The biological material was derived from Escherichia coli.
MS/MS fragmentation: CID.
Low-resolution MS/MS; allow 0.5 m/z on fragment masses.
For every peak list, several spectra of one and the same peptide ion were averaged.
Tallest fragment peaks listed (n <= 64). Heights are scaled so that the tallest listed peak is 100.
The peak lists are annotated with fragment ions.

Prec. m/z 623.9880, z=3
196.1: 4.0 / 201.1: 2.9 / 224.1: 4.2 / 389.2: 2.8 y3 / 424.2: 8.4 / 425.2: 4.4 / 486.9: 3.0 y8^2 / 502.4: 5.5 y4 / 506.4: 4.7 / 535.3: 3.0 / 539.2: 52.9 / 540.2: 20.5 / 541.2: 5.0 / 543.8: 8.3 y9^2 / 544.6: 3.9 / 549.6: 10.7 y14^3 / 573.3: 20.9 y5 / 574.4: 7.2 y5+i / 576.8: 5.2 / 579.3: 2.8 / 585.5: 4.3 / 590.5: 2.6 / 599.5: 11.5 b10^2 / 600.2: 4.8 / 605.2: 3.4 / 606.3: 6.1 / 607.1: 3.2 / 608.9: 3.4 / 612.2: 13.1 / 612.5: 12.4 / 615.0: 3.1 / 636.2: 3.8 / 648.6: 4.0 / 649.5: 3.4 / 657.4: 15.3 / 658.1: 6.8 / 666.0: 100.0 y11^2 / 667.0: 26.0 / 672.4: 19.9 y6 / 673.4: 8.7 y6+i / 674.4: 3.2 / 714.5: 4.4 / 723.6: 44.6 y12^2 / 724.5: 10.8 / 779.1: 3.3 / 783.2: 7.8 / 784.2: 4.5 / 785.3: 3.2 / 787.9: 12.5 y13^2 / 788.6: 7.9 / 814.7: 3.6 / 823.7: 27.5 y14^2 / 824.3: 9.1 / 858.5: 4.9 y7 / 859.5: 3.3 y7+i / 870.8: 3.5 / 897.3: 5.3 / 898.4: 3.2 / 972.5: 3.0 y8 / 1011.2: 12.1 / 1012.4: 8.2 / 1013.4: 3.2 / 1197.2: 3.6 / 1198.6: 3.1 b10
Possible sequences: {"Q[Gln->pyro-Glu]LAEDPFNNWVALNKK": "99%"}
PTMs: cyclisation to pyroglutamate on Q1; Molecular formula: C86H128N22O25; Cleavages seen: 11 of 15; Protein: Small ribosomal subunit protein bS1 (rpsA, P0AG67); Species: Escherichia coli; Stretches of unproven order: Q1-L2, P6-F7, N14-K16